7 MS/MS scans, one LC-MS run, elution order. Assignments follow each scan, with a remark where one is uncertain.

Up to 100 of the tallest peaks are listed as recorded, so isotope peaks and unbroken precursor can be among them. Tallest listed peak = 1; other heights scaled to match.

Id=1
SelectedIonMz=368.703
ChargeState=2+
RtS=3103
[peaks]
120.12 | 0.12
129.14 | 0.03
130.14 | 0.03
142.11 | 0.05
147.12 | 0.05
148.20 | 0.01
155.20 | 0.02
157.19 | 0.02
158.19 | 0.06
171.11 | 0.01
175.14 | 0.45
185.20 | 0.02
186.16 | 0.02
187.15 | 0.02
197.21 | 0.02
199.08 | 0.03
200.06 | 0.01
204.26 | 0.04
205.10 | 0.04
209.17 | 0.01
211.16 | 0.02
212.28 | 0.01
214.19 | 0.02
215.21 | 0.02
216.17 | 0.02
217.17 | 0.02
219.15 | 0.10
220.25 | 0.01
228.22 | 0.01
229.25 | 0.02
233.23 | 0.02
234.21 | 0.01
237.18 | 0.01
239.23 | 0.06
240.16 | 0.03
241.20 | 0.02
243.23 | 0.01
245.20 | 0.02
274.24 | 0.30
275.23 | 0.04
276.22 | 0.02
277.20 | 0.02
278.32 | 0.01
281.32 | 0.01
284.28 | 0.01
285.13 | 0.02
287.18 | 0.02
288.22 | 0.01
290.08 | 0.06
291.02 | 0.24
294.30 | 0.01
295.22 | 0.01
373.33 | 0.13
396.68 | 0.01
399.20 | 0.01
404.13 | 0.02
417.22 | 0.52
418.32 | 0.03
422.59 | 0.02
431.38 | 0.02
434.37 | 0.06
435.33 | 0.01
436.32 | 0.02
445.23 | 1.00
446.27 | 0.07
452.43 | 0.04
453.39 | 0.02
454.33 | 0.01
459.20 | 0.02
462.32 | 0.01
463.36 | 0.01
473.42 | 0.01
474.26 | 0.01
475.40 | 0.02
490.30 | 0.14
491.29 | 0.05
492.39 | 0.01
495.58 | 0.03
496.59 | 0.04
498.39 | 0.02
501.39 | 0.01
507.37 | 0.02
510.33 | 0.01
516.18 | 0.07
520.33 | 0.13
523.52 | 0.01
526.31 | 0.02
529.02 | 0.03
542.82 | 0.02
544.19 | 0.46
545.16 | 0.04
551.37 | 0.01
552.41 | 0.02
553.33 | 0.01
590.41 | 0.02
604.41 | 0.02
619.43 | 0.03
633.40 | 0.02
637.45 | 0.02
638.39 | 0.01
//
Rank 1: none found

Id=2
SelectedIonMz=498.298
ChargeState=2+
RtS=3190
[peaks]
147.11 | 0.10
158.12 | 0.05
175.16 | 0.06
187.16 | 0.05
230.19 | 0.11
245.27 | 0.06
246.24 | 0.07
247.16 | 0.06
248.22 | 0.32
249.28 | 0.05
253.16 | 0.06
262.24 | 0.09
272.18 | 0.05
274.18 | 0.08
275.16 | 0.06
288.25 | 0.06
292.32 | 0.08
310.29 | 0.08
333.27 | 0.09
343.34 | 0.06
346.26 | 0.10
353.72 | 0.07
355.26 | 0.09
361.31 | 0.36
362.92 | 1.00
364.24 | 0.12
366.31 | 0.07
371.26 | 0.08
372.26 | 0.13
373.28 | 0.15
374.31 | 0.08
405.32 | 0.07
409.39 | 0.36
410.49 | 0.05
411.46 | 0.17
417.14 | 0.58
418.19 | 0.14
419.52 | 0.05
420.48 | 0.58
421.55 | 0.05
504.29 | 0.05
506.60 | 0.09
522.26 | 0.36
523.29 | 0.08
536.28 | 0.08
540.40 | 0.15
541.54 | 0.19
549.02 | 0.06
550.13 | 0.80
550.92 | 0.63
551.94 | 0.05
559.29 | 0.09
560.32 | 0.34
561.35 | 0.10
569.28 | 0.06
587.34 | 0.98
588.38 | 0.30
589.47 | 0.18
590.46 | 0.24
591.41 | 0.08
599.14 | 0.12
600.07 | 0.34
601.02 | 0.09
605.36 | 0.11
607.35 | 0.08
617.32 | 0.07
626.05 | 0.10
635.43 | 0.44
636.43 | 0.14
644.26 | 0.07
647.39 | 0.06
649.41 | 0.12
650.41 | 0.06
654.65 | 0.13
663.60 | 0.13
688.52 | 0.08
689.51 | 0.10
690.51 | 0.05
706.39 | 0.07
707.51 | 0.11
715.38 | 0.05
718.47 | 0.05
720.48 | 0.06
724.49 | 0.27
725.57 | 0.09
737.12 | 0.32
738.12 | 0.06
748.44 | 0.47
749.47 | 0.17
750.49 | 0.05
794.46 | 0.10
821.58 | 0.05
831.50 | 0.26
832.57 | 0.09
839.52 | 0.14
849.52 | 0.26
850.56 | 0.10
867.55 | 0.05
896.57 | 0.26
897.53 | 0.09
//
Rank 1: no confident match

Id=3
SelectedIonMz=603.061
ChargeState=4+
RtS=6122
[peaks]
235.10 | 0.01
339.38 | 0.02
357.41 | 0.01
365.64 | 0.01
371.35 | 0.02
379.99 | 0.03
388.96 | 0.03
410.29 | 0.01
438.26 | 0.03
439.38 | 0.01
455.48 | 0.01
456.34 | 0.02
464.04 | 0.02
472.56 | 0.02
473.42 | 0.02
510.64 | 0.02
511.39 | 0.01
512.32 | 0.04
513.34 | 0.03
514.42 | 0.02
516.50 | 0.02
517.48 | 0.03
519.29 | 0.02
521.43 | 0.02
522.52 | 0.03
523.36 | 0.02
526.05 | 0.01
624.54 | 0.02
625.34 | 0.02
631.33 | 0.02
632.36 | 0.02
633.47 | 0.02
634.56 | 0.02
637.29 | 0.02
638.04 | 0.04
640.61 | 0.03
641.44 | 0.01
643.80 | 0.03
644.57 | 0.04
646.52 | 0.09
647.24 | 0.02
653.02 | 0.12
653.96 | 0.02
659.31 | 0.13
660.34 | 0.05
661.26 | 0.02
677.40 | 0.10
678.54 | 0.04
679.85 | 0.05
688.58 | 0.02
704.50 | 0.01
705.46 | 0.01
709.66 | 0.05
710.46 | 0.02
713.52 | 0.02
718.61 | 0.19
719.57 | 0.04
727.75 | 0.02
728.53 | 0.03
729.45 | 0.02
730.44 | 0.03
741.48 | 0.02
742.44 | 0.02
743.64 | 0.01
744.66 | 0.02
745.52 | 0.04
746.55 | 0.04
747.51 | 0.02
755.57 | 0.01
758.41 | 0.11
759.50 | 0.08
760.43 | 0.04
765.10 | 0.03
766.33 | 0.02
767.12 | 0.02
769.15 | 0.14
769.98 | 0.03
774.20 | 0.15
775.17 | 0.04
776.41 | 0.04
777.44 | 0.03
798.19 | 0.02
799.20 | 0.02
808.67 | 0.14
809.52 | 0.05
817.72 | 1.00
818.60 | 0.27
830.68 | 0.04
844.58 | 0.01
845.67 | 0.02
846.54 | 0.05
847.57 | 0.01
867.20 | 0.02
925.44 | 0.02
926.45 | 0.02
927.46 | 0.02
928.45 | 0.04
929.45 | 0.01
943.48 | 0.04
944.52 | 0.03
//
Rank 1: QSGTVGFVPTMGALHTGHEELIK 0.98
Peak labels: 653.02 -> y12²⁺ | 718.61 -> y13²⁺ | 769.15 -> y14²⁺ | 817.72 -> y15²⁺ | 646.52 -> y18³⁺ | 677.40 -> b7 | 776.41 -> b8 | 808.67 -> y15-H2O²⁺ | 659.31 -> b7-H2O | 758.41 -> b8-H2O | 678.54 -> b7 13C | 777.44 -> b8 13C

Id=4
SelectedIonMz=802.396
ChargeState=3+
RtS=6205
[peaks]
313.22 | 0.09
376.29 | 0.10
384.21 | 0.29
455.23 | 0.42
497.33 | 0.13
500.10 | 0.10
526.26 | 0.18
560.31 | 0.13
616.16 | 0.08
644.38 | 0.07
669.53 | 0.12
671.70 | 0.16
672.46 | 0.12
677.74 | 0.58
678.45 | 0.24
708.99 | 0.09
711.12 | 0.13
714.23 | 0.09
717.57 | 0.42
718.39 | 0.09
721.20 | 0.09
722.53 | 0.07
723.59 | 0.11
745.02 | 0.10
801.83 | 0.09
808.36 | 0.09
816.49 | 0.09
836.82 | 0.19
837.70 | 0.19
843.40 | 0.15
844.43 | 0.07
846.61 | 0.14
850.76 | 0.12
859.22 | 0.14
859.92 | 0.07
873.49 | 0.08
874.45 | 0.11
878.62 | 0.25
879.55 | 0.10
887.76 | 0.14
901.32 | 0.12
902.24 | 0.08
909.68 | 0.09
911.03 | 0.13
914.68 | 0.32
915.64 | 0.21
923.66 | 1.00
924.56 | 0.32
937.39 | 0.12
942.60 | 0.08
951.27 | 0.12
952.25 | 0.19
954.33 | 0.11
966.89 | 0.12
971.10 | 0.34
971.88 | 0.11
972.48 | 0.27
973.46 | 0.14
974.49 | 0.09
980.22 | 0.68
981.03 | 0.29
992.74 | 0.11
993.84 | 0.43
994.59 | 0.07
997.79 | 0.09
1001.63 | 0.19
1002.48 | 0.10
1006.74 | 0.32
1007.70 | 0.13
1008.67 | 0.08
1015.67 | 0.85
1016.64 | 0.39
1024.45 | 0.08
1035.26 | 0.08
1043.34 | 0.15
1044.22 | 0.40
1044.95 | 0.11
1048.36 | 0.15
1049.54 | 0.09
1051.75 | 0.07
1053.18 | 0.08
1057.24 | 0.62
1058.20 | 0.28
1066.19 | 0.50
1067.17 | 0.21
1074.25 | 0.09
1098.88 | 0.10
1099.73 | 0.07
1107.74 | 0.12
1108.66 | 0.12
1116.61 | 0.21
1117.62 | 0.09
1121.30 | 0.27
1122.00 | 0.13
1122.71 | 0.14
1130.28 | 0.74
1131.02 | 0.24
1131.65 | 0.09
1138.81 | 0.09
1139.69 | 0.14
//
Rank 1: ELDAREEELNRMETELATQK 0.98
Peak labels: 376.29 -> y3 | 560.31 -> y5 | 717.57 -> y12²⁺ | 846.61 -> y14²⁺ | 911.03 -> y15²⁺ | 1024.45 -> y17²⁺ | 1138.81 -> y19²⁺ | 714.23 -> b6 | 843.40 -> b7 | 972.48 -> b8 | 678.45 -> b11²⁺ | 808.36 -> b13²⁺ | 859.22 -> b14²⁺ | 923.66 -> b15²⁺ | 616.16 -> b15³⁺ | 980.22 -> b16²⁺ | 1015.67 -> b17²⁺ | 1066.19 -> b18²⁺ | 1130.28 -> b19²⁺ | 971.10 -> b16-H2O²⁺ | 1057.24 -> b18-H2O²⁺ | 844.43 -> b7 13C | 973.46 -> b8 13C

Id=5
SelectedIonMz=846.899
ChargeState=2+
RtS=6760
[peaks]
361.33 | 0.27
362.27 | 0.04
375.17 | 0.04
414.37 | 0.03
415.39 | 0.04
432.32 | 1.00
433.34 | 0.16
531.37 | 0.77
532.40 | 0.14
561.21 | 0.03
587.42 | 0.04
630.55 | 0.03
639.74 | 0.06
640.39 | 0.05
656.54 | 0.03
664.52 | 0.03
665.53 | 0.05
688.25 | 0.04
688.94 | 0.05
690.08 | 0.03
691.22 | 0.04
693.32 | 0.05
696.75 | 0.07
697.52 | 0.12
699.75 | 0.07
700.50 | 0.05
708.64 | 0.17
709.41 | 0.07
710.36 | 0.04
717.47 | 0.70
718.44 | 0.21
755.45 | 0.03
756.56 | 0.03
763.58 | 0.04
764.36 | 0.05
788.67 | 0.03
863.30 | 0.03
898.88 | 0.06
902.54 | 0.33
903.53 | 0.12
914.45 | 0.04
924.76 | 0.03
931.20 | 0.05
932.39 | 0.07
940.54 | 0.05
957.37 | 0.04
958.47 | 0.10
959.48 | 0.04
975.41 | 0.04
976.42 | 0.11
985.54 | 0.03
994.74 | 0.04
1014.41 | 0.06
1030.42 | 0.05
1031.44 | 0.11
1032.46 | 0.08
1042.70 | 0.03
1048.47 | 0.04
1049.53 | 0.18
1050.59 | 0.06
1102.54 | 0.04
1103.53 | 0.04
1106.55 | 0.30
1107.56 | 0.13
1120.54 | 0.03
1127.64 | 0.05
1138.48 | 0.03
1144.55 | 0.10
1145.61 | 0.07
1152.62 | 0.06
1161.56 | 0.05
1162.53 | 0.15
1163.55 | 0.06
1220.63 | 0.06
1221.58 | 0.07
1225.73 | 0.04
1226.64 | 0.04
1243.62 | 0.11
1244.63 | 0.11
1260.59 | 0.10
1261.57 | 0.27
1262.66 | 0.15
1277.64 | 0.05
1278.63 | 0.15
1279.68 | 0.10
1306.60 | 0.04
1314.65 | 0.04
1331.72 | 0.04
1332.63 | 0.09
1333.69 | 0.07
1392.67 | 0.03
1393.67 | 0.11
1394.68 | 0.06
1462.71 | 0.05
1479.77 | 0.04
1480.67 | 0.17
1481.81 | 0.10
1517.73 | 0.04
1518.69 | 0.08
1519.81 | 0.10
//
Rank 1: not identified

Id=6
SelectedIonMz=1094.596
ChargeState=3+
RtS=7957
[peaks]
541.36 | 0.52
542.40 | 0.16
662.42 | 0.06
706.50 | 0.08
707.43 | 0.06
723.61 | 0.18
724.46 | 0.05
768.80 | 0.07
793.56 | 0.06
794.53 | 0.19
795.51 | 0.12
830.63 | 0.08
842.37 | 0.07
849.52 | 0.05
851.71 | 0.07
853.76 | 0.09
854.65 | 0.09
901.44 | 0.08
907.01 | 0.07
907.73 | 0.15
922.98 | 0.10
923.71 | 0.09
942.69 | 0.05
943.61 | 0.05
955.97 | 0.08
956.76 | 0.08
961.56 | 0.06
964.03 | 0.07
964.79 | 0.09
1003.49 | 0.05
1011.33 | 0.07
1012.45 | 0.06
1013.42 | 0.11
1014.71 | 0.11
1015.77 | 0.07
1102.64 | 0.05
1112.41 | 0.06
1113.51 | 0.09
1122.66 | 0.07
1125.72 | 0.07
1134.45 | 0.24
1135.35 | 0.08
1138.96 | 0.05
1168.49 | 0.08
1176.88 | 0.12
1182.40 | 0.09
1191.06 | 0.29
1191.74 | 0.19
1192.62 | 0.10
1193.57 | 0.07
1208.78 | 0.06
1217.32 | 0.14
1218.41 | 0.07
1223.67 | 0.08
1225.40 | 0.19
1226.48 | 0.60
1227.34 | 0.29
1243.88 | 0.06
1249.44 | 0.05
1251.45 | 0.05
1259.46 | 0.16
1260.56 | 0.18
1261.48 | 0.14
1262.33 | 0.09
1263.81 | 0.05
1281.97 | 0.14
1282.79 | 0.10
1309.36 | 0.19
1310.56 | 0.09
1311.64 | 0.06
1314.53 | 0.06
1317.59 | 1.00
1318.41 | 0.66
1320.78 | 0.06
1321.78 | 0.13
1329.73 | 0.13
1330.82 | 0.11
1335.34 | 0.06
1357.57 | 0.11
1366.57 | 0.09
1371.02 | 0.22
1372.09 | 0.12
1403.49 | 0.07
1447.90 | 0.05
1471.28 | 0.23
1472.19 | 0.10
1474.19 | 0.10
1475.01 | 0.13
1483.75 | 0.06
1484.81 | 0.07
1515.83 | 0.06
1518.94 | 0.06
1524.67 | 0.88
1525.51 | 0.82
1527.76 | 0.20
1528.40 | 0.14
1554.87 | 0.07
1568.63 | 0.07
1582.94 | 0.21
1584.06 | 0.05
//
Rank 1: no peptide assigned

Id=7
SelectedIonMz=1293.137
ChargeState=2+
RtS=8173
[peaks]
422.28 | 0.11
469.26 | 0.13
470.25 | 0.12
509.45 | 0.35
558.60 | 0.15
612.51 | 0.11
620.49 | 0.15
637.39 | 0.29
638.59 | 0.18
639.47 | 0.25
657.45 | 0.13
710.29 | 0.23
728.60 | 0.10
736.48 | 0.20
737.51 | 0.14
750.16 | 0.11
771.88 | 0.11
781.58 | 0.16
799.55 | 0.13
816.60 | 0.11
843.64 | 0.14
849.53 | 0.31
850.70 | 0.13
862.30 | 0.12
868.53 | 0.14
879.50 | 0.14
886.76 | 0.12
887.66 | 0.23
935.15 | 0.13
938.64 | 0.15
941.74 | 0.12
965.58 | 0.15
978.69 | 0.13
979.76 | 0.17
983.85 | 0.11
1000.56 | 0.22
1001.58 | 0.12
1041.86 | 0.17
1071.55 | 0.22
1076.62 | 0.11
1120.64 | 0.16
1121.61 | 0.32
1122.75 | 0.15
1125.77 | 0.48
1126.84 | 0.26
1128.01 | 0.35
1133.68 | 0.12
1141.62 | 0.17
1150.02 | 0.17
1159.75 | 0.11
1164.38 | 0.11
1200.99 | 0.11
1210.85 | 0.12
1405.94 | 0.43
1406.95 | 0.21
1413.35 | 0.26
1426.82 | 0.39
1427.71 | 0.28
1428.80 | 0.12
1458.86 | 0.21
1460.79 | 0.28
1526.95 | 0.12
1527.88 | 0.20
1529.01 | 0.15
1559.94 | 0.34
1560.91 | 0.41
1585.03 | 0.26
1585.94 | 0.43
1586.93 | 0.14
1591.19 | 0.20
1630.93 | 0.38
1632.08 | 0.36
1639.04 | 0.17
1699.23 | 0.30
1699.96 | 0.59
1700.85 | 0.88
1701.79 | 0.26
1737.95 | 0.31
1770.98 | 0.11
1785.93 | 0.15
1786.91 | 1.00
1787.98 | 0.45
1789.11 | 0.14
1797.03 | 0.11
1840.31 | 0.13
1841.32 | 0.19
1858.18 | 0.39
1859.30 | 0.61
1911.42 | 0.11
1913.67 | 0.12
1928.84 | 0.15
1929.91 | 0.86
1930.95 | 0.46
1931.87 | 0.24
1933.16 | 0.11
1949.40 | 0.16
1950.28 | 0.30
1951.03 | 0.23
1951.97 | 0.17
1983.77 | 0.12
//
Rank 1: unidentified

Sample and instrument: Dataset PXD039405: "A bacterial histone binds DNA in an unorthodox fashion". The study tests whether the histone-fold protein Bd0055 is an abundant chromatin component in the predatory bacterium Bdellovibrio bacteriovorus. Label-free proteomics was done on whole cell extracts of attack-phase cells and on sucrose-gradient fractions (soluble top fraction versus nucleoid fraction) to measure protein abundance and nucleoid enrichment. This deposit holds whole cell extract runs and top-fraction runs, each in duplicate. Conditions of this sample: organism: Bdellovibrio bacteriovorus; material: cells; extract: sucrose gradient top fraction (soluble cytosolic proteins); method: LTQ Orbitrap Velos, CID, 120 min stepped gradient. Digested with trypsin. Fragmented using CID. The fragment scans are low resolution (about ±0.5 m/z).